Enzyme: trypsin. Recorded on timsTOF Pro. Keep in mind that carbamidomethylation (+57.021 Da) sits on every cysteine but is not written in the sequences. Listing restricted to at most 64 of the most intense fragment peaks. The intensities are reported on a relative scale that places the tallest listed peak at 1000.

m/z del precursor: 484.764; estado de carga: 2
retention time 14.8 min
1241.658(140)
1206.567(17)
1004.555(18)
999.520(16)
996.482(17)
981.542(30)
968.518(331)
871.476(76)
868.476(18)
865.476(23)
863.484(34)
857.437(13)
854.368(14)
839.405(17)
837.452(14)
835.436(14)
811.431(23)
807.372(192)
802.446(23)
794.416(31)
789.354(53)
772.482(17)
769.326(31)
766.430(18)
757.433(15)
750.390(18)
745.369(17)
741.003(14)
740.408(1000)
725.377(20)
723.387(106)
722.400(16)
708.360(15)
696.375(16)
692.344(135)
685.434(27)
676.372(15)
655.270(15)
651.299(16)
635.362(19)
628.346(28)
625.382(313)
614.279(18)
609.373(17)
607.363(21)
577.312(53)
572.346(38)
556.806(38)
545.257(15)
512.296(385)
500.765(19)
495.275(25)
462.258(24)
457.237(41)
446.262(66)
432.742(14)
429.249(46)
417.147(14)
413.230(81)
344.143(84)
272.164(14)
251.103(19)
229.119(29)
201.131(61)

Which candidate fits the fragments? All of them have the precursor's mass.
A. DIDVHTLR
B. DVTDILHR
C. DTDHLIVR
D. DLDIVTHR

D.

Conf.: confident
Interpreted peaks:
y3 +THR 413.230
y4 +V 512.296
y5 +I 625.382
y6 +D 740.408
b2 +DL 229.119
b3 +D 344.143
b4 +I 457.237
b7 +VTH 794.416
y4-NH3 495.275
y5-H2O 607.363
y6-H2O 722.400
y6-NH3 723.387
prec 968.518